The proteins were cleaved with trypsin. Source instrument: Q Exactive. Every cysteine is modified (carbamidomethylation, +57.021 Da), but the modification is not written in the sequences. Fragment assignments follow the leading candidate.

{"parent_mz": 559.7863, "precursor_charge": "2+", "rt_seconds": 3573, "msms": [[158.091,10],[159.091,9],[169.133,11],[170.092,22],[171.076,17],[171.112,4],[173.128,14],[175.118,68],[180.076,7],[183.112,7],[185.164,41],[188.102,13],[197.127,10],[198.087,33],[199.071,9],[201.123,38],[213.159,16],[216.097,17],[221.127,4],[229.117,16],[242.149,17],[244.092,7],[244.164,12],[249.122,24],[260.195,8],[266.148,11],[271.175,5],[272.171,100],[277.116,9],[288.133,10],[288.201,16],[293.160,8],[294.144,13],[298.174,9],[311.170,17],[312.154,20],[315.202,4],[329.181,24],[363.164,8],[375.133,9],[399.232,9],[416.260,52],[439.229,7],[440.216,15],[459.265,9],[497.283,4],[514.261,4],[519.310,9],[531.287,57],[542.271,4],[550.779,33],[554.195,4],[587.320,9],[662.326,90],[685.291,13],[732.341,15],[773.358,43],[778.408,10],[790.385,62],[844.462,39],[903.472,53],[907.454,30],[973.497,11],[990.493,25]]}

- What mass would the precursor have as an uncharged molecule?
  1117.558 Da, from (m/z − 1.00728) × 2.

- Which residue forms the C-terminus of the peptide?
  Arginine, written R.

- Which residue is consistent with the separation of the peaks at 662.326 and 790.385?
  The difference is 128.059, which corresponds to glutamine (Q), residue mass 128.059.

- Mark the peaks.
  175.118 y1 +R
288.201 y2 +I
416.260 y3 +Q
531.287 y4 +D
266.148 y4(2+)
662.326 y5 +M
790.385 y6 +Q
903.472 y7 +L
990.493 y8 +S
216.097 b2 +QS
329.181 b3 +L
158.091 y1-NH3
271.175 y2-NH3
399.232 y3-NH3
514.261 y4-NH3
773.358 y6-NH3
198.087 b2-H2O
199.071 b2-NH3
311.170 b3-H2O
312.154 b3-NH3
439.229 b4-H2O
440.216 b4-NH3
685.291 b6-H2O
188.102 a2
550.779 prec-H2O(2+)
173.128 SL-CO internal
183.112 SL-H2O internal
201.123 SL internal
242.149 LQ internal
244.092 DQ internal
375.133 QMD internal

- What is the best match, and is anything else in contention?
  QSLQMDQIR [very strong]

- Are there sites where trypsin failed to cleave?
  Zero missed sites.

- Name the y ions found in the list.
  y1, y2, y3, y4, y5, y6, y7 and y8.